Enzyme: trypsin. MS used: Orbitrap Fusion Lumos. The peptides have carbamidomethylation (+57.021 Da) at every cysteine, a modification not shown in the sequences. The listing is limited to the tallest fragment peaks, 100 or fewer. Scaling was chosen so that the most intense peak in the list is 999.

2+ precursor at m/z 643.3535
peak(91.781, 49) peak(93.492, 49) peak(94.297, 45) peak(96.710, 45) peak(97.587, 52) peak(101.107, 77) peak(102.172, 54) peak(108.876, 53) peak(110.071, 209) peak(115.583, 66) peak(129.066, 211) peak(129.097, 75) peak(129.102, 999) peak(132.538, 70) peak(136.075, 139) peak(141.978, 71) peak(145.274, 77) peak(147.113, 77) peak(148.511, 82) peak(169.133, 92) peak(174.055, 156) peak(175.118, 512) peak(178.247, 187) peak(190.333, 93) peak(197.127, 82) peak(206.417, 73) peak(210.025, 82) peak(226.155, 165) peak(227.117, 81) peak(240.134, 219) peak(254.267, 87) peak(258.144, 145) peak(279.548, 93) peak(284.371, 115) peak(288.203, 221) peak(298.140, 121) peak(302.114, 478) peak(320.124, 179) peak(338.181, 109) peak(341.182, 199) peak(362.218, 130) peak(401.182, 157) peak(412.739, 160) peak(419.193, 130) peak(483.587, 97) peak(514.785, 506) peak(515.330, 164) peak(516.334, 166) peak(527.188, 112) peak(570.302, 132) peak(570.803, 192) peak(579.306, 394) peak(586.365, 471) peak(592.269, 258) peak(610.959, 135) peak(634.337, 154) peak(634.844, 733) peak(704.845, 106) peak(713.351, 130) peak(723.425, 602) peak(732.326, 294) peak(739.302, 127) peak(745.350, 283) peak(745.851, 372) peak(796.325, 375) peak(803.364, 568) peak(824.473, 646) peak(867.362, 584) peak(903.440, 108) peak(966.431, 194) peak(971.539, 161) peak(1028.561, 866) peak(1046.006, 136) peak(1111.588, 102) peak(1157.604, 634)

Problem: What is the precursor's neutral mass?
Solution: M = (m/z − 1.00728) × 2 = 1284.692 Da.

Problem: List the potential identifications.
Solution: KEGFTHANIIR (high)

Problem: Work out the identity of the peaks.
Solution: 175.118 -> y_1; 288.203 -> y_2; 515.330 -> y_4; 586.365 -> y_5; 723.425 -> y_6; 362.218 -> y_6^2+; 824.473 -> y_7; 412.739 -> y_7^2+; 971.539 -> y_8; 1028.561 -> y_9; 514.785 -> y_9^2+; 1157.604 -> y_10; 579.306 -> y_10^2+; 258.144 -> b_2; 1111.588 -> b_10; 570.302 -> y_10-H2O^2+; 240.134 -> b_2-H2O; 298.140 -> b_3-NH3; 101.107 -> a_1; 634.844 -> precursor-NH3^2+; 110.071 -> imm(H)